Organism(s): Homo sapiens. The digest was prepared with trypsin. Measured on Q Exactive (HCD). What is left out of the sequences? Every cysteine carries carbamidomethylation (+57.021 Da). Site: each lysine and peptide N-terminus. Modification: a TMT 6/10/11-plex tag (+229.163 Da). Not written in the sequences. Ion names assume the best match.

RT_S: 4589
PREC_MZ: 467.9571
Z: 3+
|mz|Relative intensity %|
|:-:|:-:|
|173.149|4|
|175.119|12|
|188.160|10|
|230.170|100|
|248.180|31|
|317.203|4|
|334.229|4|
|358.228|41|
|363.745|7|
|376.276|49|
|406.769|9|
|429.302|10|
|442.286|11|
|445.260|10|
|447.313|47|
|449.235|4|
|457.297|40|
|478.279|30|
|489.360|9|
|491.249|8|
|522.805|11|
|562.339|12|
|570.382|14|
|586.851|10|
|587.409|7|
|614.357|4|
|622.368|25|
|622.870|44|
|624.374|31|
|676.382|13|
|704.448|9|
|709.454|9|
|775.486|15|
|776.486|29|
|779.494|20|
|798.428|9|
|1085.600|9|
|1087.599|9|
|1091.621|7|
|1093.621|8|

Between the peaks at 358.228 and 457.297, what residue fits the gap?
A gap of 99.069 fits valine (V), residue mass 99.068.

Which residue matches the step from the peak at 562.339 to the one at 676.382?
The gap comes to 114.043. The residue that fits is asparagine (N), residue mass 114.043.

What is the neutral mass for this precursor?
1400.849 Da, which is the difference m/z − 1.00728 multiplied by 3.

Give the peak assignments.
m/z 376.28: y1 +K
m/z 447.31: y2 +A
m/z 562.34: y3 +D
m/z 676.38: y4 +N
m/z 358.23: b1 +Q
m/z 457.30: b2 +V
m/z 570.38: b3 +L
m/z 363.75: b4^2+ +R
m/z 478.28: b6^2+ +ND
m/z 709.45: b4-NH3
m/z 429.30: a2
m/z 230.17: intact tag

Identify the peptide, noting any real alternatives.
  QVLRNDAK | very strong, 99%

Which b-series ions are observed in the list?
b1, b2, b3, b4 and b6.